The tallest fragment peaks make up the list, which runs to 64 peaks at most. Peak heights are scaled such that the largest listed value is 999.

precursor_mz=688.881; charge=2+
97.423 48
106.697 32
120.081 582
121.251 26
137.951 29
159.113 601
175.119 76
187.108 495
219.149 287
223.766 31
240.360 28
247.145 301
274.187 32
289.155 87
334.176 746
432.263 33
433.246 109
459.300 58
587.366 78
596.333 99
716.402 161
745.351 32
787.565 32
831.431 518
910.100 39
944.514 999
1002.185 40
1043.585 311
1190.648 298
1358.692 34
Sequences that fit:
1) SVFVLDEQGKVR (99%)
Chemical formula: C61H101N17O19 | Monoisotopic mass: 1375.7460 Da | Matched intensity: 91% | Cleavages seen: 9 of 11 | Protein match: Alkyl hydroperoxide reductase (NVIE_013750, A0A060HG58) | Residues: 136-147 | Protein's organism: Nitrososphaera viennensis | Neutral mass: 1375.747 Da | Order not fixed by the main ion series: S1-V2, G9-K10
Fragment ions: y1 at 175.12; y2 at 274.19; y4 at 459.30; y5 at 587.37; y6 at 716.40; y7 at 831.43; y8 at 944.51; y9 at 1043.59; y10 at 1190.65; b2 at 187.11; b3 at 334.18; b4 at 433.25; a2 at 159.11; int. VF-CO at 219.15; int. VF at 247.15; imm F at 120.08

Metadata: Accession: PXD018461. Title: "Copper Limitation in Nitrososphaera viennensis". The origin of the sample is Nitrososphaera viennensis EN76. Recorded for this sample: strain: EN76; material: cells; treatment: copper limitation (TETA chelator); time: 13 days; extract: TRIzol protein extract. Digestion of the proteins employed trypsin. Which instrument? Q Exactive Plus. Charge deconvolution was applied to those fragments whose charge was readable.